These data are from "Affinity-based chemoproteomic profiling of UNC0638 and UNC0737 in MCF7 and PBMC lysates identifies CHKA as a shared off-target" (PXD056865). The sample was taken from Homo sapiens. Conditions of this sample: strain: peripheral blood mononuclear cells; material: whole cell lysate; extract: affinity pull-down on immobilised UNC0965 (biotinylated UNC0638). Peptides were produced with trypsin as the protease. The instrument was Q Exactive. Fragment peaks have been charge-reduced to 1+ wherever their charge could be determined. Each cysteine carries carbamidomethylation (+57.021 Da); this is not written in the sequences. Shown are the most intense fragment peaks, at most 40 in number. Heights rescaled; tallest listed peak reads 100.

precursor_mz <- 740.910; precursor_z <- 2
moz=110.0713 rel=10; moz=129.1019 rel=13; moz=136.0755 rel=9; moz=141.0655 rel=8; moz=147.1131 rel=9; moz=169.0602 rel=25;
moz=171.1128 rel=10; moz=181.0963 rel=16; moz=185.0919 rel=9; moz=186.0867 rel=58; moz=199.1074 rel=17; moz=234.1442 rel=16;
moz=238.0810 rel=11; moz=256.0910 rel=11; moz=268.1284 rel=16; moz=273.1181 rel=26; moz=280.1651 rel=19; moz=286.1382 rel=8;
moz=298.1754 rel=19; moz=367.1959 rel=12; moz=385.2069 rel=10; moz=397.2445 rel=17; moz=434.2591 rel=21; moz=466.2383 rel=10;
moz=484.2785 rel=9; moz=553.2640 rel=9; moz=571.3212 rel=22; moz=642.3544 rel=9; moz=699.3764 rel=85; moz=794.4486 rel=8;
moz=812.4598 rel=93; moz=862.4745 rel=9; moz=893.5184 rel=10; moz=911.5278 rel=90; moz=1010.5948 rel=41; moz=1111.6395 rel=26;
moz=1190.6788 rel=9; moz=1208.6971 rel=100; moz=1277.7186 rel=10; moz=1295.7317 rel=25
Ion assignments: 147.11: y1, 234.14: y2, 434.26: y4, 571.32: y5, 642.35: y6, 699.38: y7, 812.46: y8, 911.53: y9, 1010.59: y10, 1111.64: y11, 1208.70: y12, 1295.73: y13, 186.09: b2, 273.12: b3, 129.10: y1-18, 794.45: y8-18, 893.52: y9-18, 1190.68: y12-18, 1277.72: y13-18, 169.06: b2-17, 256.09: b3-17, 553.26: b6-17, 171.11: internal LG, 181.10: internal PT-18, 185.09: internal SP, 199.11: internal PT, 268.13: internal SPT-18, 280.17: internal PTV-18, 286.14: internal SPT, 298.18: internal PTV, 385.21: internal SPTV, 397.24: internal PTVV, 110.07: Imm-H
Possible sequences:
- GQSPTVVLGAHSLSK | very strong
Modified residues: none
Chemical formula: C64H109N19O21
Calculated mass: 1479.8045 Da
Matched intensity: 93%
Bonds covered: 12 of 14
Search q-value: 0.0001
Protein: Granzyme K (GZMK, P49863)
Organism: Homo sapiens
Observed mass: 1479.805 Da